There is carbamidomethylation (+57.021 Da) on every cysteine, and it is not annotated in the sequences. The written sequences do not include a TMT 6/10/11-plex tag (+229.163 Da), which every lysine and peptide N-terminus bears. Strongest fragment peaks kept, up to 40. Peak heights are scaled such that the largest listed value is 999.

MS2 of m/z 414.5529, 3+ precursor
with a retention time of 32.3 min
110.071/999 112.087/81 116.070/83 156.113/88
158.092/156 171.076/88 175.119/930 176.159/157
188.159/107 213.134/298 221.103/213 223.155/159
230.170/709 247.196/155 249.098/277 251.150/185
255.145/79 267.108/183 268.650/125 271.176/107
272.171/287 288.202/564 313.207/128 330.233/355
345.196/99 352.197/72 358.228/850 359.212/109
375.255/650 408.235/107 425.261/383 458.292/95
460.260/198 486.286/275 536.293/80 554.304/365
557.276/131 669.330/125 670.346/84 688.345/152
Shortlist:
1. QQSN[Deamidated]EHLR	near certain, 99%
Calculated monoisotopic mass: 1240.6363 Da | Precursor error: +0.5 ppm | Share of listed intensity explained: 73% | Bonds covered: 7 of 7 | Protein match: Alpha-actinin-4 (ACTN4, O43707) | Species: Homo sapiens | Residues whose order the peaks leave open: none
Explained peaks:
110.071/999 [imm. H] 112.087/81 [imm. R-NH3] 116.070/83 [?] 156.113/88 [?]
158.092/156 [y1-NH3] 171.076/88 [?] 175.119/930 [y1] 176.159/157 [?]
188.159/107 [?] 213.134/298 [y3^2+] 221.103/213 [?] 223.155/159 [internal HL-CO]
230.170/709 [tag ion] 247.196/155 [?] 249.098/277 [internal EH-H2O] 251.150/185 [internal HL]
255.145/79 [?] 267.108/183 [internal EH] 268.650/125 [y4-H2O^2+] 271.176/107 [y2-NH3]
272.171/287 [?] 288.202/564 [y2] 313.207/128 [?] 330.233/355 [a1]
345.196/99 [?] 352.197/72 [?] 358.228/850 [b1] 359.212/109 [?]
375.255/650 [?] 408.235/107 [y3-NH3] 425.261/383 [y3] 458.292/95 [a2]
460.260/198 [?] 486.286/275 [b2] 536.293/80 [y4-H2O] 554.304/365 [y4]
557.276/131 [?] 669.330/125 [y5] 670.346/84 [?] 688.345/152 [b4]

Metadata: Taxon: Homo sapiens. Sample conditions: strain: KKU-100; material: biliary tract cancer cells; extract: whole proteome. The protein sample was treated with trypsin for digestion. Which instrument? Q Exactive.